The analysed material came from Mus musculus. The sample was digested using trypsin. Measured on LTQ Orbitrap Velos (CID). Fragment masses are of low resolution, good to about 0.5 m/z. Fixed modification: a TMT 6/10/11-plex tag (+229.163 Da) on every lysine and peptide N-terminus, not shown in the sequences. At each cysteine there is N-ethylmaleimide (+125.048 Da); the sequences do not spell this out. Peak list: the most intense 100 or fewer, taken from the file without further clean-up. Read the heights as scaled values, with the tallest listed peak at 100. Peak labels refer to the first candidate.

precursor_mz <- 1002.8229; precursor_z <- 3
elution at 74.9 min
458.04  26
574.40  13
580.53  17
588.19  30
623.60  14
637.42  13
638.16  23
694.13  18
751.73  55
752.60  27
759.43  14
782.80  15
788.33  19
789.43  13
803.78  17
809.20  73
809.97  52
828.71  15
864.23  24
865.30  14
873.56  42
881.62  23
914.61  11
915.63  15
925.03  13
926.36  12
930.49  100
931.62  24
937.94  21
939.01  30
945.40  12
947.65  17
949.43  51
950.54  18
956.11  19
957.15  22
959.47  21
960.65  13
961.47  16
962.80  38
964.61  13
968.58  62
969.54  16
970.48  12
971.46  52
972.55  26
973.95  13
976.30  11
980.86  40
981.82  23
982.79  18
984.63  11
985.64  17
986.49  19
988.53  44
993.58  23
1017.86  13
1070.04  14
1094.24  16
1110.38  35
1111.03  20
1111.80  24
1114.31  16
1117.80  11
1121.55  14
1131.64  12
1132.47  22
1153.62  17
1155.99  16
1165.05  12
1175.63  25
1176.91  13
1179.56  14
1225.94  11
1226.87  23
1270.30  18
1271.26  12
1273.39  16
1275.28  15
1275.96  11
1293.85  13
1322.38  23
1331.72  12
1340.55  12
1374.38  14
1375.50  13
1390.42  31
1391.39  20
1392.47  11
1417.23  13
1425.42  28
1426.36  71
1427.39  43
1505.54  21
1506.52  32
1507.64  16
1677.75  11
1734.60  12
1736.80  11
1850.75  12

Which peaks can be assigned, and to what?
809.20 b10++, 751.73 b9++, 1110.38 b14++, 1390.42 y10+, 588.19 b6++, 458.04 b4++ or b2+, 993.58 b5-H2O+, 1505.54 y11+, 1391.39 y10+ iso1, 788.33 y6+, 694.13 b8++, 1275.28 y18++, 637.42 b7++, 1225.94 y17++, 914.61 b4+

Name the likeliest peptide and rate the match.
  VEVKPYVLDDQMCDECQGAR (0.98)

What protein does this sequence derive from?
Cytoplasmic polyadenylation element-binding protein 2 (Cpeb2, Q812E0), residues 447 to 466.

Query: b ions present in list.
b4, b6, b7, b8, b9, b10 and b14.

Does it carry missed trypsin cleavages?
It has none.

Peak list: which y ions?
y6, y10, y11, y17 and y18.